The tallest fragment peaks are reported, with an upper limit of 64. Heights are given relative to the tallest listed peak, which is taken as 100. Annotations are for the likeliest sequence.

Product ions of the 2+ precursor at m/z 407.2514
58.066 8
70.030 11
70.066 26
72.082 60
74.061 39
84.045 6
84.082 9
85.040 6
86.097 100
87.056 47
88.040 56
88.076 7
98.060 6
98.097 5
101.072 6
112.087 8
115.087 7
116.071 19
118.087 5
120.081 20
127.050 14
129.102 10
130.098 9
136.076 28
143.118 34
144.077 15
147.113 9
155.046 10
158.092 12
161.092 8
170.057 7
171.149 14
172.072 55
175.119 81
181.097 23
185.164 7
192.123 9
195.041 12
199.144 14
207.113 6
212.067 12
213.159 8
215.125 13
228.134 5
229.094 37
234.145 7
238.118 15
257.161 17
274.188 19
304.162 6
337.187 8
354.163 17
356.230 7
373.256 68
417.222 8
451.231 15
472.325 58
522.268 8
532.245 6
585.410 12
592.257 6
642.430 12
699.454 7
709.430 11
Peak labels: 72.082 (imm. V) | 86.097 (imm. L/I) | 87.056 (a1+) | 112.087 (imm. R-NH3) | 144.077 (a2+) | 155.046 (b2-NH3+) | 158.092 (y1-NH3+) | 171.149 (int(VV-CO)) | 172.072 (b2+) | 175.119 (y1+) | 185.164 (int(LV-CO)) | 199.144 (int(VV)) | 212.067 (b3-NH3+) | 213.159 (int(LV)) | 228.134 (int(GGL)) | 229.094 (b3+) | 257.161 (y2-NH3+) | 274.188 (y2+) | 356.230 (y3-NH3+) | 373.256 (y3+) | 472.325 (y4+) | 585.410 (y5+) | 642.430 (y6+) | 699.454 (y7+)
Leading candidate: NGGLVVVR (0.99)
Mods: none
Error: +1.7 ppm
Intensity explained: 57%
Cleavages seen: 7 of 7
Source protein: Large ribosomal subunit protein uL3 (rplC, A0QSD1)
Protein positions: 202-209
Neutral mass: 812.488 Da

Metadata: Sample source (organism): Mycolicibacterium smegmatis MC2 155. Conditions of this sample: strain: MC2155; treatment: anti-FLAG co-immunoprecipitation. Digestion of the proteins employed trypsin. Instrument: Q Exactive.